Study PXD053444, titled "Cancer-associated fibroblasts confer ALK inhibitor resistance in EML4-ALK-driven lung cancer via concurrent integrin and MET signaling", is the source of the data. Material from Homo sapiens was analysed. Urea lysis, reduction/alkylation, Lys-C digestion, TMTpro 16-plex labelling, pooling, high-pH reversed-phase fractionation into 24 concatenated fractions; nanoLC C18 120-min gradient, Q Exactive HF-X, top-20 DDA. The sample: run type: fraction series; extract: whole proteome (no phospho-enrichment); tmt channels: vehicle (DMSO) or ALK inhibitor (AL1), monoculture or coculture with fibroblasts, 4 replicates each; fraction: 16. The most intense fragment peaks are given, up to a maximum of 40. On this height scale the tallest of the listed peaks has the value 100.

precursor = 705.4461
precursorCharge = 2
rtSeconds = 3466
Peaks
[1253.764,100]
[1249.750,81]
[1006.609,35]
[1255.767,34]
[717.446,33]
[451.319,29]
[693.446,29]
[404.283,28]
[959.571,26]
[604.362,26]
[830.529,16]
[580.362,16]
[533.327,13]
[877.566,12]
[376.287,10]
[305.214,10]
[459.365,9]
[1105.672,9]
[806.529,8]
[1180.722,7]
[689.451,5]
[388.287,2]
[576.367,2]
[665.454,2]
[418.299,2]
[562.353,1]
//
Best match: [+304.2071]-VEAILEK[+304.2071]
Match confidence: firm, 99%
PTMs: a TMTpro tag on the N-terminus and a TMTpro tag on K7; Theoretical neutral mass: 1408.8787 Da; Intensity explained: 55%; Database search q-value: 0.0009; Protein match: BAG family molecular chaperone regulator 3 (BAG3, O95817); Taxon: Homo sapiens; Observed mass: 1408.878 Da; Order not fixed by the main ion series: none
Peaks accounted for: 305.214 tag ion, 376.287 a1, 404.283 b1, 451.319 y1, 533.327 b2, 562.353 y2-H2O, 576.367 a3, 580.362 y2, 604.362 b3, 689.451 a4, 693.446 y3, 717.446 b4, 806.529 y4, 830.529 b5, 877.566 y5, 959.571 b6, 1006.609 y6